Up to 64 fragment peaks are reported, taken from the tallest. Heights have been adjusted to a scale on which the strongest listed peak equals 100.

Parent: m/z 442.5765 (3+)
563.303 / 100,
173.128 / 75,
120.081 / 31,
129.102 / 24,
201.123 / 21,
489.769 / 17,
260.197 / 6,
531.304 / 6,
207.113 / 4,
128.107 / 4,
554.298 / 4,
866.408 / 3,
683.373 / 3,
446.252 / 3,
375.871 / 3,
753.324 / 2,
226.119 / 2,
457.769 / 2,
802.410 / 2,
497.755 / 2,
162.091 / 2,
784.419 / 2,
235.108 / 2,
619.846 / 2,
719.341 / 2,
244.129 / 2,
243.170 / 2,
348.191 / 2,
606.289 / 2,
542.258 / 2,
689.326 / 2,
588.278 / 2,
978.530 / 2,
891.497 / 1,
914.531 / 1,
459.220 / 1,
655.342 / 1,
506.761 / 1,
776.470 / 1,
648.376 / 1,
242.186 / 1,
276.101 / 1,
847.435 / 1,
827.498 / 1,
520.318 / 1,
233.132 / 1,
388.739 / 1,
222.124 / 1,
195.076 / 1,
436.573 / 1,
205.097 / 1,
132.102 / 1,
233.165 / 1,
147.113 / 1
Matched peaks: 120.081 is F immonium; 132.102 is y1; 173.128 is a2; 201.123 is b2; 207.113 is int. FS-28; 235.108 is int. FS; 242.186 is y2-18; 243.170 is y2-17; 244.129 is int. DK; 260.197 is y2; 276.101 is int. QM[Oxidation]; 348.191 is b3; 375.871 is y9(3+); 388.739 is y6(2+); 436.573 is precursor-18(3+); 446.252 is y7(2+); 457.769 is y8-64(2+); 459.220 is int. SDKQ; 489.769 is y8(2+); 520.318 is y4; 531.304 is y9-64(2+); 554.298 is y9-18(2+); 563.303 is y9(2+); 619.846 is y10(2+); 648.376 is y5; 776.470 is y6; 827.498 is y7-64; 891.497 is y7; 914.531 is y8-64; 978.530 is y8
Interpretation: SLFSDKQM[Oxidation]IKL
Estimated probability: 99%
Runners-up: n/a
Mods: oxidation on M8; Elemental formula: C59H100N14O18S; Theoretical neutral mass: 1324.7061 Da; Mass error: +1.2 ppm; Protein's organism: Homo sapiens; Order not shown by the fragments: M8-I9

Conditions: Sample source (organism): Homo sapiens. Recorded for this sample: run type: fraction series; strain: SK-N-MC expressing HLA-A*02:01; material: cells; health: Ewing sarcoma; treatment: interferon gamma; dose: 100 IU/mL; time: 24 h; extract: HLA class I peptides (bb7.2 immunoprecipitation); fraction: 8. Enzyme field: none; sample not digested. Peptides were fragmented with HCD and the spectra were recorded on Orbitrap Fusion.